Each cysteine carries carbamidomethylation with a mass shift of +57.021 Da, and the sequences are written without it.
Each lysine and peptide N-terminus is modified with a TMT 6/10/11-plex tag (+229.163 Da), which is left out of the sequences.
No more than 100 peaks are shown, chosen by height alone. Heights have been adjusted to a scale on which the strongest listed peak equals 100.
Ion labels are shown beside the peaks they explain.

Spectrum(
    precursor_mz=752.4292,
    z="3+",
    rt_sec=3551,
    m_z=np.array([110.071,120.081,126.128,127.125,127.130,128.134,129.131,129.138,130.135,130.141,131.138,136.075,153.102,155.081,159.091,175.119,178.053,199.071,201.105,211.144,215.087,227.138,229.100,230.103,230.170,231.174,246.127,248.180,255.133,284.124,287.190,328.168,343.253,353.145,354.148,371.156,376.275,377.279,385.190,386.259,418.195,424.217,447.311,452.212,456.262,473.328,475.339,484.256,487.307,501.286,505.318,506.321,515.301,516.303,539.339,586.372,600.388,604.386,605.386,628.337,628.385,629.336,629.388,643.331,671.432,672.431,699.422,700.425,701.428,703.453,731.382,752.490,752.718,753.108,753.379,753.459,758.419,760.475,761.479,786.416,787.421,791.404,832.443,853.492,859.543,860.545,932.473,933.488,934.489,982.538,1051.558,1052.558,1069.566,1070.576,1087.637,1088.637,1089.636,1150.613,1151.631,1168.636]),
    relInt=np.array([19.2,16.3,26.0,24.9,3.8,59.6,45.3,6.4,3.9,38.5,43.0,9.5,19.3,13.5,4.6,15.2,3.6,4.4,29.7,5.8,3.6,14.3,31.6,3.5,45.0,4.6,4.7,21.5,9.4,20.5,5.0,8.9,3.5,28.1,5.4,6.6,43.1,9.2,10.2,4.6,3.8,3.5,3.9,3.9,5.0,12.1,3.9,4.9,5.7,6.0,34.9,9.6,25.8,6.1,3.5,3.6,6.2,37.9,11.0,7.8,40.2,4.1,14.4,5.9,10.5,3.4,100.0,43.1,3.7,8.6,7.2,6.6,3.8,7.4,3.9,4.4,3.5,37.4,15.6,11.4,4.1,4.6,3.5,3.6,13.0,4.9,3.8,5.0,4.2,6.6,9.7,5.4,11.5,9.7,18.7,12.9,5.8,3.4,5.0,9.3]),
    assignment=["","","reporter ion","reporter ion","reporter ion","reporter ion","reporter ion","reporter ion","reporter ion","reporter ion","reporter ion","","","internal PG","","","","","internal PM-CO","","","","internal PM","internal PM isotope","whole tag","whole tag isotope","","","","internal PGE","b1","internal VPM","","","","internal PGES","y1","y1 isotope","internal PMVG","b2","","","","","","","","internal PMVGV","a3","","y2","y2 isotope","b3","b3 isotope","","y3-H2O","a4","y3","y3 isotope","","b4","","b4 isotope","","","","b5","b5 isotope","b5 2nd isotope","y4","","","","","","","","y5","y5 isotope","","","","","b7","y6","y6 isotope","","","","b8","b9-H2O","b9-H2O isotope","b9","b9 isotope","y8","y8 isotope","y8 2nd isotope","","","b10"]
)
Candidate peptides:
1) GVELAPGESVPMVGVVEK | almost certain, 99%
PTMs: only the fixed ones
Chemical formula: C95[13C]8H173N21[15N]2O30S
Cleavages seen: 15 of 17
Observed mass: 2254.266 Da
Stretches of unproven order: P6-G7, P11-M12

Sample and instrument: Digestion was done with trypsin.